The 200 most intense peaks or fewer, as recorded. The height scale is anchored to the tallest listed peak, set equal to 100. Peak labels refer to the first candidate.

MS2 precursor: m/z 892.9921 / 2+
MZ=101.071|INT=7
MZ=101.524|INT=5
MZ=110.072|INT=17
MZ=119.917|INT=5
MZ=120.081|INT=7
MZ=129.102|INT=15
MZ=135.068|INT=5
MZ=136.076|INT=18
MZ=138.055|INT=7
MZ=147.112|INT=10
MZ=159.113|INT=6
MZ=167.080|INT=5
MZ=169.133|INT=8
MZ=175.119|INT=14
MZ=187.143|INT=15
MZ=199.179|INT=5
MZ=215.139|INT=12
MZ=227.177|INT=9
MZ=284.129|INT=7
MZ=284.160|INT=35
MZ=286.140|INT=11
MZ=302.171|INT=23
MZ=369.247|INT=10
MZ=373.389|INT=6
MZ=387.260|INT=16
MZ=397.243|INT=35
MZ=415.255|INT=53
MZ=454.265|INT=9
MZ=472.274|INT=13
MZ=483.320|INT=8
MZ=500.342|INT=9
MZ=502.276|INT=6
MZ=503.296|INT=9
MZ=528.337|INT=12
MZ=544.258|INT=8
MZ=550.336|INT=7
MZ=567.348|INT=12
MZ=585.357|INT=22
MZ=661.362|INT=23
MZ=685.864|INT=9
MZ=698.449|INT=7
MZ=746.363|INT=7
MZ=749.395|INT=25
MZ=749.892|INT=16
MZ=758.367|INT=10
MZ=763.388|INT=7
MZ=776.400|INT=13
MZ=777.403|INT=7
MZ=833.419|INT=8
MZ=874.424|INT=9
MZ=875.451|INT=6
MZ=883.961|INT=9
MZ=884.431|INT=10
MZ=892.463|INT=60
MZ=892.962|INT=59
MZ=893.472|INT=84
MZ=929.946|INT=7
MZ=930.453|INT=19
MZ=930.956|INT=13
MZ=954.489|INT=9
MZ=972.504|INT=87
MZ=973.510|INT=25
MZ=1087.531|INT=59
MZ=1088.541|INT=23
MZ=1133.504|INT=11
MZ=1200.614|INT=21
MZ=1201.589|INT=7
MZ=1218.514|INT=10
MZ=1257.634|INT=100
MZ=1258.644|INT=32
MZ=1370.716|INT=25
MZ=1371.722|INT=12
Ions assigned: 147.112 = y1, 503.296 = y4, 661.362 = y6, 776.400 = y7, 875.451 = y8, 972.504 = y9, 1087.531 = y10, 1200.614 = y11, 1257.634 = y12, 1370.716 = y13, 685.864 = y13(2+), 302.171 = b3, 415.255 = b4, 528.337 = b5, 585.357 = b6, 698.449 = b7, 129.102 = y1-18, 758.367 = y7-18, 954.489 = y9-18, 284.160 = b3-18, 397.243 = b4-18, 567.348 = b6-18, 387.260 = a4, 500.342 = a5, 187.143 = int TL-28, 199.179 = int LI-28, 215.139 = int TL, 227.177 = int LI, 286.140 = int GID, 777.403 = y7 M+1, 973.510 = y9 M+1, 1088.541 = y10 M+1, 1258.644 = y12 M+1, 1371.722 = y13 M+1
Assignment: ISTLIGIDPVDGTGK[GG]GK
Estimated confidence: 99%
Modified residues: a diglycine remnant of ubiquitin on K15
Chemical formula: C77H133N21O27
Monoisotopic mass: 1783.9680 Da
Precursor error: +0.9 ppm
Intensity explained: 59%
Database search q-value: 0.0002
Order not shown by the fragments: I1-T3, G12-T13, G14-G16

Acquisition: The sample was obtained from Arabidopsis thaliana. Experimental condition: material: seedling; treatment: dexamethasone (DEX); dose: 10 uM; time: 6 h; medium: Murashige and Skoog medium; extract: ubiquitin remnant (K-ε-GG) peptide immunoprecipitation. The digestion used trypsin. Spectra from Q Exactive Plus, fragmentation method HCD.